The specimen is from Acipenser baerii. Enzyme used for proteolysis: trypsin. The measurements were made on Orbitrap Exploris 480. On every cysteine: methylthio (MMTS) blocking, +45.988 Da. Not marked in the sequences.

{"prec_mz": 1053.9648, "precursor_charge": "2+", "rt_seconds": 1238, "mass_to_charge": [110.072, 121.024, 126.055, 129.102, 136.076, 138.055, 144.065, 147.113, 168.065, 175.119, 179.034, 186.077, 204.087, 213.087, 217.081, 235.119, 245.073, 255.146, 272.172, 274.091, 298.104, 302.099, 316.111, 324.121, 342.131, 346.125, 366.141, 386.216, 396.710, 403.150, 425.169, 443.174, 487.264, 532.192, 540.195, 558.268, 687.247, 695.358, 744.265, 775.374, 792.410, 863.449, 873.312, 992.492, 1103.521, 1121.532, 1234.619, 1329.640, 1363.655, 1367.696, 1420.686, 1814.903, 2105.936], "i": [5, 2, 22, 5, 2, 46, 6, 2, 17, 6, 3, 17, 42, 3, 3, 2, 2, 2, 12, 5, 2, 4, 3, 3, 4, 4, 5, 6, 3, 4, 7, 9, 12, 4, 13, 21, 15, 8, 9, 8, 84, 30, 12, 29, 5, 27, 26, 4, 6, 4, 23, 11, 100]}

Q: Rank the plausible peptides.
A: [-17.0265]-QTETDEGELEEAPHATNPR (0.99)

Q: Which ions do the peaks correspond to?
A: imm H at 110.072; y1+ at 175.119; b2+ at 213.087; int. TD at 217.081; int. PH at 235.119; y2-NH3+ at 255.146; y2+ at 272.172; int. DEG at 302.099; b3-H2O+ at 324.121; b3+ at 342.131; int. ETD at 346.125; y3+ at 386.216; b4-H2O+ at 425.169; b4+ at 443.174; y4+ at 487.264; b5-H2O+ at 540.195; b6+ at 687.247; y6+ at 695.358; b7+ at 744.265; y14++ at 775.374; y7+ at 792.410; y8+ at 863.449; b8+ at 873.312; y9+ at 992.492; y10-H2O+ at 1103.521; y10+ at 1121.532; y11+ at 1234.619; y12+ at 1363.655; y13+ at 1420.686

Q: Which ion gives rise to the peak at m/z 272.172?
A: m/z 272.172, ion y2+, the last 2 residues (PR), charge 1+.

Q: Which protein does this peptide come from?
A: Antithrombin-III (EOD39_11455, A0A444UNQ6, Acipenser ruthenus), residues 1108 to 1126.

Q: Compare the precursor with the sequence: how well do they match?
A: We calculate m/z 1053.9642, so the error is +0.6 ppm.

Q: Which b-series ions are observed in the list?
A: b2, b3, b4, b6, b7 and b8.